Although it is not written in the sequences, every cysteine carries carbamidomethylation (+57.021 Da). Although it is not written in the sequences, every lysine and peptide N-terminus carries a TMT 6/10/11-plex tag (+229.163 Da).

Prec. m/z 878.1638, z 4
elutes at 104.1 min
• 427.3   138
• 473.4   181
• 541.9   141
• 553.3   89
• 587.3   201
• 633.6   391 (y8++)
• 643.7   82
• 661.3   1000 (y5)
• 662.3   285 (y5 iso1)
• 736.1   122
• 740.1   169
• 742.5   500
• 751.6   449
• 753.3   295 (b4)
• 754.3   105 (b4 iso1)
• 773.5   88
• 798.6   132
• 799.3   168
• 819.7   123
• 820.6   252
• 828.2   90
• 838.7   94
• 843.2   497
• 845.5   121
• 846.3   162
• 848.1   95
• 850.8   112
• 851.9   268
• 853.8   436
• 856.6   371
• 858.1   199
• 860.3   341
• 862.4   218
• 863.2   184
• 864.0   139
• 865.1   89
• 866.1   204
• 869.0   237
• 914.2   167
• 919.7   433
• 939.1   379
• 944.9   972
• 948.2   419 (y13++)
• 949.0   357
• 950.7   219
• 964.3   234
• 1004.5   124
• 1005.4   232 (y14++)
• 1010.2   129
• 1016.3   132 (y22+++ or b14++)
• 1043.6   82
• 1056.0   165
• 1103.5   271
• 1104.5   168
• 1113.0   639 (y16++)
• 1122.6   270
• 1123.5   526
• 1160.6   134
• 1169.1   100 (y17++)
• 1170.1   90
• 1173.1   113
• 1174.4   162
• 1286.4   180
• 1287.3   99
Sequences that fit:
1. AYCEPCYINTLEQCNVCSKPIM(+15.99)ER 99%
Elemental formula: C142[13C]8H239N37[15N]2O47S5 | Precursor mass error: -1.8 ppm | Backbone bonds with an ion: 7 of 23 | Neutral mass: 3508.626 Da

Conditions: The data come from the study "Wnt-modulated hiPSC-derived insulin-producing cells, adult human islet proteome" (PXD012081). Species of origin: Homo sapiens. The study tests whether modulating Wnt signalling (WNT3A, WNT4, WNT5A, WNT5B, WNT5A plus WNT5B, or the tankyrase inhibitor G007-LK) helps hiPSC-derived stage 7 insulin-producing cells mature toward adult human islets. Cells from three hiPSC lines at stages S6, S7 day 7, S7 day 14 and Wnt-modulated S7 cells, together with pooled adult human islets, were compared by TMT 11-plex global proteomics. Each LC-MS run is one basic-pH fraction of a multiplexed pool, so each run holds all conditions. Cells and islets lysed, FASP digestion, TMT 11-plex labelling, offline basic pH reversed-phase fractionation into 12 fractions; nanoLC (Accucore C18, 2.5 h gradient) on Orbitrap Fusion with multi-notch SPS-MS3 quantification. The sample: run type: fraction series; material: hiPSC-derived pancreatic endocrine cells and adult pancreatic islets (mixed in TMT pool); extract: basic pH reversed-phase peptide fraction. The protease used was trypsin. Tandem mass spectra were obtained on Orbitrap Fusion by means of CID fragmentation. Fragments were measured at unit resolution, so match them within 0.5 m/z.